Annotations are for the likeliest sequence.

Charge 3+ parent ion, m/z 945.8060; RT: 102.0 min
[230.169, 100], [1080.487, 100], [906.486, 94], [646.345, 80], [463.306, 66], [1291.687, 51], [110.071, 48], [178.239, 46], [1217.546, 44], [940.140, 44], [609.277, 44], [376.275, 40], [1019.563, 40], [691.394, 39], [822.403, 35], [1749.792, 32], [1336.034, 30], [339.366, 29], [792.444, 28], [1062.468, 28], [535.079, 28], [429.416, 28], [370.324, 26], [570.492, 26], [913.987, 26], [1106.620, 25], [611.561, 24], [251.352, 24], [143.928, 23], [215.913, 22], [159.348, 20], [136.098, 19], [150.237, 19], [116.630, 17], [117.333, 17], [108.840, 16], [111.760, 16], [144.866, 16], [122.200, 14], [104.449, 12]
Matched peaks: 376.275 y1+ +K(+229.16) | 463.306 y2+ +S | 822.403 y5+ +DED | 1080.487 y7+ +EE | 1217.546 y8+ +H | 609.277 y8++ | 691.394 b4+ | 792.444 b5+ +T | 906.486 b6+ +N | 1019.563 b7+ +L | 1291.687 b10+ +SQG | 1062.468 y7-H2O+ | 110.071 Imm-H | 230.169 intact tag
Possible identities:
* (+229.16)-LANYTNLSQGVVEHEEDEDSK(+229.16), probability 99%
Calculated monoisotopic mass: 2834.3976 Da
Error: -0.5 ppm
Bonds covered: 10 of 20
Source protein: Solute carrier family 12 member 7 (SLC12A7, A0ABI7VQ49)
Position in protein: 111-131
Taxon: Felis catus
Stretches of unproven order: L1-Y4, S8-G10, V11-E13, D17-D19

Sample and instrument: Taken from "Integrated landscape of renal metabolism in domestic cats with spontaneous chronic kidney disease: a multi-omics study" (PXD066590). The sample was sourced from Felis catus. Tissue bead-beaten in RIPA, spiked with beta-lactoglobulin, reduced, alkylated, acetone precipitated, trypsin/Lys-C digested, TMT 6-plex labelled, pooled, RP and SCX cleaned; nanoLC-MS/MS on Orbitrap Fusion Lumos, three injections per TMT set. Conditions of this sample: material: kidney cortex. The digest was prepared with trypsin. Source instrument: Orbitrap Fusion Lumos.